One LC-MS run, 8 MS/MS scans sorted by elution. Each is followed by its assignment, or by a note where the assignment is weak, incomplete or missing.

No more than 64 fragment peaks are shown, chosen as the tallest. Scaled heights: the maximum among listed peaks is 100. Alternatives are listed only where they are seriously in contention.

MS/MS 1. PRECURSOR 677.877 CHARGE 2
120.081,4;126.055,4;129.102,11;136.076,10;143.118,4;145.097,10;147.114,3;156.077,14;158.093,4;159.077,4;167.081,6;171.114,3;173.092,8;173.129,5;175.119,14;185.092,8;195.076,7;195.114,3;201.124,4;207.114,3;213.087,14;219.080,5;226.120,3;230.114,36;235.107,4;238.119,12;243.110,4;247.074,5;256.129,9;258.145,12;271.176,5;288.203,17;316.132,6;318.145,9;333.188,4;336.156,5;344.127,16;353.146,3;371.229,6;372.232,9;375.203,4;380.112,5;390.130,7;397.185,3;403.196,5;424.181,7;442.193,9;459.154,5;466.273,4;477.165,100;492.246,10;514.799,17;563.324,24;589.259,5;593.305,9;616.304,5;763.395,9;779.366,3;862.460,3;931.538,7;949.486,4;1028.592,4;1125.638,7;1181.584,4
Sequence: TQPPPKLPVGPSH, 99%
Calculated mass: 1353.7405 Da
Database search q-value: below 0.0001
Taxon: Mus musculus
Observed mass: 1353.739 Da
Stretches of unproven order: T1-Q2, P5-L7, P8-V9, G10-P11
Peak annotations: 230.114: b2; 563.324: y11^2; 514.799: y10^2; 156.077: y1; 213.087: b2-NH3; 593.305: y6; 931.538: y9; 1125.638: y11; 1028.592: y10; 243.110: y2; 466.273: y9^2; 397.185: y4

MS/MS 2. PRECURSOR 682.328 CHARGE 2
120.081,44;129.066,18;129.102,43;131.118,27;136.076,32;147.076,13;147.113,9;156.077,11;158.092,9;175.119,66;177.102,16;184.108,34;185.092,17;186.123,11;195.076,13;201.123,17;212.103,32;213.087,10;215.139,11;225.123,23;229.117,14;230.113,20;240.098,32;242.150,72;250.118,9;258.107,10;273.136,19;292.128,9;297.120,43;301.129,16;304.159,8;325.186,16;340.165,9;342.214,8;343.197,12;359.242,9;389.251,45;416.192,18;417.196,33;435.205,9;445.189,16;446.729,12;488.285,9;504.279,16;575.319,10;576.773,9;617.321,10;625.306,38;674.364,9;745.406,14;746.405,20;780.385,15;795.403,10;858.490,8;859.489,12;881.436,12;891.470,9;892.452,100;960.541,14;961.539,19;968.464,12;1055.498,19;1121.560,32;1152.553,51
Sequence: NPPSSTYEEALR, 99%
Calculated mass: 1362.6416 Da
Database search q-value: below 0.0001
Taxon: Mus musculus
Observed mass: 1362.641 Da
Stretches of unproven order: A10-L11
Peak annotations: 175.119: y1; 1152.553: y10; 625.306: y11^2; 184.108: a2; 136.076: imm(Y); 212.103: b2; 1055.498: y9; 780.385: y6; 195.076: b2-NH3; 968.464: y8; 881.436: y7; 617.321: y5; 359.242: y3; 292.128: b3-NH3; 576.773: y10^2; 158.092: y1-NH3; 488.285: y4; 342.214: y3-NH3

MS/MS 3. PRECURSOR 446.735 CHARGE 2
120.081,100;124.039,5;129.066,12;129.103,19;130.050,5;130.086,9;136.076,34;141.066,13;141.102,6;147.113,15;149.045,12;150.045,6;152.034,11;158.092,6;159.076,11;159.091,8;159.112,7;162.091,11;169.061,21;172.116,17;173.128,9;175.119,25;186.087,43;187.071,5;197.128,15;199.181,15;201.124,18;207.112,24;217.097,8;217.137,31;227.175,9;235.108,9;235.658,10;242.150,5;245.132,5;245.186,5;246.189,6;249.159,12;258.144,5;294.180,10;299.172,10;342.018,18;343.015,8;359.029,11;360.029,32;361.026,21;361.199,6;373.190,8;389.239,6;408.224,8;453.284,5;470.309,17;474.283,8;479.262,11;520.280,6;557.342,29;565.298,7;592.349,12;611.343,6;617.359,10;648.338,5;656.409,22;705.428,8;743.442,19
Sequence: MLQMLEK, 35% or anything else, 65%
Observed mass: 891.455 Da
Peak annotations: 217.137: a2; 129.103: y1-H2O; 147.113: y1; 130.086: y1-NH3; 373.190: b3; 389.239: y3; 520.280: y4; 258.144: y2-H2O; 648.338: y5; 245.132: b2

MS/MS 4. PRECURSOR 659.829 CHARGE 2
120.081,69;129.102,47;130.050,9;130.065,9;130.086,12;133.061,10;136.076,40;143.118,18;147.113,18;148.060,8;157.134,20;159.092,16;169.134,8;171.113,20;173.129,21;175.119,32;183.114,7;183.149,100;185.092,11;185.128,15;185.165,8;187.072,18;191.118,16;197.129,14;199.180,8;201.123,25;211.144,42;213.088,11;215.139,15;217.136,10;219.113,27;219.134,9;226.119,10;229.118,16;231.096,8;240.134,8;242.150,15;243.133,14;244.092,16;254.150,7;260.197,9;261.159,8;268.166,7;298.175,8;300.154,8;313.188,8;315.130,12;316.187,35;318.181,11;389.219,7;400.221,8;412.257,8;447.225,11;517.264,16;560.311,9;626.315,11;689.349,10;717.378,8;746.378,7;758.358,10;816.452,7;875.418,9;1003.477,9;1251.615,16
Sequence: FAVELEGEQPIS, 99%
Calculated mass: 1317.6452 Da
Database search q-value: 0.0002
Taxon: Mus musculus
Observed mass: 1317.643 Da
Stretches of unproven order: F1-A2, I11-S12
Peak annotations: 120.081: imm(F); 316.187: y3; 219.113: b2; 201.123: y2-H2O; 191.118: a2; 315.130: GEQ internal; 447.225: b4; 318.181: b3; 689.349: b6; 875.418: b8; 560.311: b5; 1003.477: b9; 219.134: y2; 300.154: AVE internal; 298.175: y3-H2O; 746.378: b7

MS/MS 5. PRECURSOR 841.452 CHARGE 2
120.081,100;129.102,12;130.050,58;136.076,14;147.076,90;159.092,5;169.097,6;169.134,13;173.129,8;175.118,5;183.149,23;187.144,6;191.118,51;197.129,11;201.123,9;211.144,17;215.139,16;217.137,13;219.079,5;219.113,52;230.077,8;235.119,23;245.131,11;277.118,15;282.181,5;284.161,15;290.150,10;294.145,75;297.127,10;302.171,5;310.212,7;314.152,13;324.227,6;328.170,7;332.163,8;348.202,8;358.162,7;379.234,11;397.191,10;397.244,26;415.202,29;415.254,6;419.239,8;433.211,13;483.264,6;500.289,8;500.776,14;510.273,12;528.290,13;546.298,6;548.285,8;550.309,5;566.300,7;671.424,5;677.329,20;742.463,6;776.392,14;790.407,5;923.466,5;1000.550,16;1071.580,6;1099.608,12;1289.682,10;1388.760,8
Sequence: AFAPILPHLAEEVFQ, 65% or anything else, 35%
Observed mass: 1680.889 Da
Peak annotations: 120.081: imm(F); 147.076: y1; 294.145: y2; 130.050: y1-NH3; 219.113: b2; 191.118: a2; 183.149: PI-CO internal; 235.119: PH internal; 677.329: PHLAEE internal; 211.144: PI internal; 277.118: y2-NH3; 1289.682: b12; 290.150: b3; 548.285: PHLAE internal; 348.202: LPH internal; 419.239: PHLA internal; 500.289: b5; 1388.760: b13; 358.162: EEV internal; 324.227: PIL internal; 169.097: AP internal; 282.181: API internal; 671.424: PILPHL internal

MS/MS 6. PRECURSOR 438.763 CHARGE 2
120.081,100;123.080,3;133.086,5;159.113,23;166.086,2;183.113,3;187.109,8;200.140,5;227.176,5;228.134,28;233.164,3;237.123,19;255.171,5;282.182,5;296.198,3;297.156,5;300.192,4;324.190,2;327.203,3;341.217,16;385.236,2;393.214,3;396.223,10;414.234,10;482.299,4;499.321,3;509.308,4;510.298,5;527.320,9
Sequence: SVINLLFA, 98%
Calculated mass: 875.5117 Da
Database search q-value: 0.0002
Taxon: Mus musculus
Observed mass: 875.511 Da
Stretches of unproven order: S1-V2, F7-A8
Peak annotations: 120.081: imm(F); 228.134: IN internal; 159.113: a2; 237.123: y2; 341.217: INL internal; 414.234: b4; 396.223: b4-H2O; 527.320: b5; 187.109: b2; 227.176: LL internal; 510.298: b5-NH3; 200.140: IN-CO internal; 282.182: b3-H2O; 509.308: b5-H2O; 300.192: b3; 327.203: VIN internal; 499.321: a5

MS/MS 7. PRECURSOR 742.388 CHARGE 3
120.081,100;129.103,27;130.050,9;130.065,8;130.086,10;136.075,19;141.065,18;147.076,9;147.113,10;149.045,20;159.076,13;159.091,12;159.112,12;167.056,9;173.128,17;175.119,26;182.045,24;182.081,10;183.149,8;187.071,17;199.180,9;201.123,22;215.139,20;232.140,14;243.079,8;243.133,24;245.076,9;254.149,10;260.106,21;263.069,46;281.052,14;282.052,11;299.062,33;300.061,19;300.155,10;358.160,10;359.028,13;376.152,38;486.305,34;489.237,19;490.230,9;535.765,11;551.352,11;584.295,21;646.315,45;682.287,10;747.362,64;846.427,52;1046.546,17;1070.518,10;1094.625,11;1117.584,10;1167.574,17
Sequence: EFLDEVIVLPPGEWDPTIR, 60% or anything else, 40%
Observed mass: 2224.142 Da
Peak annotations: 120.081: imm(F); 846.427: b7; 486.305: y4; 175.119: y1; 584.295: y10^2; 1167.574: y10; 159.091: imm(W); 535.765: y9^2; 358.160: LDE internal; 682.287: PPGEWD internal; 1070.518: y9

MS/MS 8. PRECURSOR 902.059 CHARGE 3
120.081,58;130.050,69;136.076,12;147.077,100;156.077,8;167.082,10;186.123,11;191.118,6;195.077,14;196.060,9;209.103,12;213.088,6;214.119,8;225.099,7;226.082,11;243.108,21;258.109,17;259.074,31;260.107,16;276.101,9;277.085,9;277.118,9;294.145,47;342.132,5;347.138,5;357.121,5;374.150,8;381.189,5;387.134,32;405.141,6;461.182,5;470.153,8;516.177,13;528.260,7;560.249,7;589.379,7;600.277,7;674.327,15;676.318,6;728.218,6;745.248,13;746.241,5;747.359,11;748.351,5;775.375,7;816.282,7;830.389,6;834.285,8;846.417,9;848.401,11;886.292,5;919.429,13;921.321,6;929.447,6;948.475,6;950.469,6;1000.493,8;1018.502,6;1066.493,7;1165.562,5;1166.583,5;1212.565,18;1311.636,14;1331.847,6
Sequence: EM[+15.9949]QENDASMQNVVFDYLHATAFQ, 90%
Calculated mass: 2703.1581 Da
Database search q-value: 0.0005
Taxon: Mus musculus
Observed mass: 2703.155 Da
Stretches of unproven order: E1-M2, E4-A7, M9-V12, F14-D15, Y16-L17, H18-A21
Peak annotations: 147.077: y1; 130.050: y1-NH3; 120.081: imm(F); 294.145: y2; 387.134: b3-H2O; 259.074: b2-H2O; 243.108: QN internal; 1212.565: y10; 258.109: QE internal; 260.107: MQ internal; 674.327: y6; 1311.636: y11; 745.248: b6-H2O; 516.177: b4-H2O; 209.103: HA internal; 136.076: imm(Y); 186.123: NV-CO internal; 277.085: b2; 276.101: M[+15.9949]Q internal; 277.118: y2-NH3; 834.285: b7; 374.150: MQN internal; 214.119: NV internal; 816.282: b7-H2O; 213.088: b2-CH4SO; 405.141: b3; 950.469: y8; 921.321: b8; 746.241: b6-NH3; 461.182: SMQN internal; 381.189: HATA internal; 347.138: SMQ internal

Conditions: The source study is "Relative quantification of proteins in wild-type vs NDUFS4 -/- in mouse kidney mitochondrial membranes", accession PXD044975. Taxon: Mus musculus. Conditions of this sample: material: kidney mitochondrial membranes; genotype: wild type; health: healthy; time: age 4-5 weeks. The digesting enzyme was trypsin. Recorded with HCD fragmentation (instrument: Q Exactive HF).